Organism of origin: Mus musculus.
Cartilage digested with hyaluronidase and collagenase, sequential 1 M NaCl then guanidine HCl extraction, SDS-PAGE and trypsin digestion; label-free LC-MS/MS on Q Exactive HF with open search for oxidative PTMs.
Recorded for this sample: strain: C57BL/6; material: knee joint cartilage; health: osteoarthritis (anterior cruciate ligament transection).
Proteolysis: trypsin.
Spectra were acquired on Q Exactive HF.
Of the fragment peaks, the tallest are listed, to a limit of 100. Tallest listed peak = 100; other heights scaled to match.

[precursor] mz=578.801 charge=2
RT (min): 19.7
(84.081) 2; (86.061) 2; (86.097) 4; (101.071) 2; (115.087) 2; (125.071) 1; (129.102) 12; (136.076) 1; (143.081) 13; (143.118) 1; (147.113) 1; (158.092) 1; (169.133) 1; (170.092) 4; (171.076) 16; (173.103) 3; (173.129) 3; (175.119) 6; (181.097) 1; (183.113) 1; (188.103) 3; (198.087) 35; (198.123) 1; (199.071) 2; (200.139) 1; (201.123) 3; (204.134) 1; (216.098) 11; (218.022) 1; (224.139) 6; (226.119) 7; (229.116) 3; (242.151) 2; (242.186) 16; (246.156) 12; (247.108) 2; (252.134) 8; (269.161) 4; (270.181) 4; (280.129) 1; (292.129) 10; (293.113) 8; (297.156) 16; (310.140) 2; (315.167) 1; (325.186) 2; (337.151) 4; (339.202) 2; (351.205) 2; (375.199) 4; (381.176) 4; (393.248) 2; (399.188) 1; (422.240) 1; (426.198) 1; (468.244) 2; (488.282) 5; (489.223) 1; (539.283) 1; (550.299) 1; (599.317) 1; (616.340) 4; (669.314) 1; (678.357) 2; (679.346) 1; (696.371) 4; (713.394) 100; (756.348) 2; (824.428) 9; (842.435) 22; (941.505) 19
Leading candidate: [Carbamidomethyl]-GTVEPQLEAR
Reliability: 70%
Matched peaks: immonium L/I 86.097 | immonium Q 101.071 | y1-NH3 158.092 | int(TV-CO) 173.129 | y1 175.119 | int(TV-H2O) 183.113 | a2 188.103 | b2-H2O 198.087 | int(PQ-CO) 198.123 | int(TV) 201.123 | b2 216.098 | int(PQ) 226.119 | int(VE) 229.116 | int(QL) 242.151 | y2 246.156 | b3-H2O 297.156 | b3 315.167 | int(PQL) 339.202 | y3 375.199 | b4-H2O 426.198 | int(EPQL) 468.244 | y4 488.282 | int(PQLEA) 539.283 | y5-NH3 599.317 | y5 616.340 | b6 669.314 | y6-NH3 696.371 | y6 713.394 | y7-H2O 824.428 | y7 842.435 | y8 941.505